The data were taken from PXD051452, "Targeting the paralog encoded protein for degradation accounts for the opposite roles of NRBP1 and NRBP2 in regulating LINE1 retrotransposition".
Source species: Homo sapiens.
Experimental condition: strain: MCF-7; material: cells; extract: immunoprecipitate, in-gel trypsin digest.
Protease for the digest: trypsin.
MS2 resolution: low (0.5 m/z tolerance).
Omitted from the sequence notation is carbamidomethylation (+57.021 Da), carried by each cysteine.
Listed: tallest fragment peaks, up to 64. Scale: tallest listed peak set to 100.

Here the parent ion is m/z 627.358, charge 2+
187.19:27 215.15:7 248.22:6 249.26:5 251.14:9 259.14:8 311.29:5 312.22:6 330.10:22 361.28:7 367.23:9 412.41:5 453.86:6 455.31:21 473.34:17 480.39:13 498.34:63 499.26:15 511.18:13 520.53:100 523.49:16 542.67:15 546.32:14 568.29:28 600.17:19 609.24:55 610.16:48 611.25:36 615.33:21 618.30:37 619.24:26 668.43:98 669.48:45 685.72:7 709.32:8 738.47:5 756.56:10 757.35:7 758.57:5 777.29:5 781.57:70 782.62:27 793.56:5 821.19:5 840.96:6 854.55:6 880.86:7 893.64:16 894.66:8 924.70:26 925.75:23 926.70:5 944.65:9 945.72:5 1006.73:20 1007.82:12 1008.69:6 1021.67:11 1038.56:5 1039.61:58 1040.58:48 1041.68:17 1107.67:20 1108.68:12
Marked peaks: 248.22 (y2), 361.28 (y3), 498.34 (y4), 668.43 (y6), 781.57 (y7), 924.70 (y8), 1039.61 (y9), 520.53 (y9^2+), 215.15 (b2), 330.10 (b3), 473.34 (b4), 756.56 (b7), 893.64 (b8), 1006.73 (b9), 1107.67 (b10), 480.39 (y4-H2O), 453.86 (y8-H2O^2+), 1021.67 (y9-H2O), 312.22 (b3-H2O), 455.31 (b4-H2O), 568.29 (b5-H2O), 738.47 (b7-H2O), 187.19 (a2), 618.30 (precursor-H2O^2+), 499.26 (y4 iso1), 669.48 (y6 iso1), 782.62 (y7 iso1), 894.66 (b8 iso1), 1007.82 (b9 iso1), 1040.58 (y9 iso1), 1108.68 (b10 iso1)
Candidate: TLDE(me)LGIHLTK (prob. 90%)
Chemical formula: C56H96N14O18; Backbone bonds with an ion: 8 of 10; Organism: Homo sapiens; Measured neutral mass: 1252.701 Da; Stretches of unproven order: T1-L2, G6-I7